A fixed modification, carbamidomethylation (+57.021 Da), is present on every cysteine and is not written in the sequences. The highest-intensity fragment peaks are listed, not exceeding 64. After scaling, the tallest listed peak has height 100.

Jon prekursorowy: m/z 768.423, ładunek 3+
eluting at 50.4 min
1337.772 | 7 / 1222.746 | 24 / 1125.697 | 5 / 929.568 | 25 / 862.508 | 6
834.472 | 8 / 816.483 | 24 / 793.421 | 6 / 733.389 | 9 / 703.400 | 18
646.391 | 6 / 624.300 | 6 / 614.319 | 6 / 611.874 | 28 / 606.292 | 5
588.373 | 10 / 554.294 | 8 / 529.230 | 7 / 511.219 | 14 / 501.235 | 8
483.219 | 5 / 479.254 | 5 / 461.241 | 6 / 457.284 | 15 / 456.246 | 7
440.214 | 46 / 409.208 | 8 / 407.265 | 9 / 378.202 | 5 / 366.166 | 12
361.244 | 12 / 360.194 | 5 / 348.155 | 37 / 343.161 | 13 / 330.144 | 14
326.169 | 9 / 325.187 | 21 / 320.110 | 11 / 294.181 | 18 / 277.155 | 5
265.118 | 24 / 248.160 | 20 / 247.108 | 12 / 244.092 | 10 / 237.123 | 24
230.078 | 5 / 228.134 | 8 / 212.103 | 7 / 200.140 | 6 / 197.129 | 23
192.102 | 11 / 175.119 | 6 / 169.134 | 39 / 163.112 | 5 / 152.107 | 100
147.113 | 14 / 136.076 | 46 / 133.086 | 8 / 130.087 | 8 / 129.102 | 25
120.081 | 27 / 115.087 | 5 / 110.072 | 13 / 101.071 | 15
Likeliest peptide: YTTYIPVQDPK(cr)LLDNLLTK
Chance of being right: 99%
Intensity explained: 58%
Bond coverage: 13 of 18
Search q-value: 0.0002
Protein's organism: Escherichia coli
Precursor neutral mass: 2302.247 Da
Peak assignments:
1337.772 | 7 [y11] / 1222.746 | 24 [y10] / 1125.697 | 5 [y9] / 929.568 | 25 [y8] / 862.508 | 6 [?]
834.472 | 8 [?] / 816.483 | 24 [y7] / 793.421 | 6 [?] / 733.389 | 9 [internal PVQDPK(cr)] / 703.400 | 18 [y6]
646.391 | 6 [?] / 624.300 | 6 [b5-H2O] / 614.319 | 6 [?] / 611.874 | 28 [y10 2+] / 606.292 | 5 [?]
588.373 | 10 [y5] / 554.294 | 8 [?] / 529.230 | 7 [b4] / 511.219 | 14 [b4-H2O] / 501.235 | 8 [a4]
483.219 | 5 [?] / 479.254 | 5 [internal TTYI] / 461.241 | 6 [?] / 457.284 | 15 [?] / 456.246 | 7 [internal LLDN]
440.214 | 46 [internal PVQD] / 409.208 | 8 [internal DPK(cr)] / 407.265 | 9 [internal PK(cr)L] / 378.202 | 5 [internal TYI] / 366.166 | 12 [b3]
361.244 | 12 [y3] / 360.194 | 5 [internal TYI-H2O] / 348.155 | 37 [b3-H2O] / 343.161 | 13 [internal VQD] / 330.144 | 14 [?]
326.169 | 9 [?] / 325.187 | 21 [internal PVQ] / 320.110 | 11 [?] / 294.181 | 18 [?] / 277.155 | 5 [?]
265.118 | 24 [b2] / 248.160 | 20 [y2] / 247.108 | 12 [b2-H2O] / 244.092 | 10 [?] / 237.123 | 24 [a2]
230.078 | 5 [?] / 228.134 | 8 [?] / 212.103 | 7 [?] / 200.140 | 6 [?] / 197.129 | 23 [?]
192.102 | 11 [?] / 175.119 | 6 [?] / 169.134 | 39 [?] / 163.112 | 5 [?] / 152.107 | 100 [?]
147.113 | 14 [y1] / 136.076 | 46 [immonium Y] / 133.086 | 8 [?] / 130.087 | 8 [y1-NH3] / 129.102 | 25 [y1-H2O]
120.081 | 27 [?] / 115.087 | 5 [?] / 110.072 | 13 [?] / 101.071 | 15 [immonium Q]

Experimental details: Material from Escherichia coli was analysed. The study asks whether lysine crotonylation occurs in Escherichia coli and how the crotonyltransferase YjgM affects polymyxin resistance through crotonylation of PmrA. Crotonylated peptides were enriched from whole-cell protein digests and analysed by LC-MS/MS. Only one wild-type run is deposited here. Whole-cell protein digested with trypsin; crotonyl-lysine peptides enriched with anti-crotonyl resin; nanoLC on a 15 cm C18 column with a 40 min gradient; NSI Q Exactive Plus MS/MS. Enzyme: trypsin. Method used for fragmentation: HCD.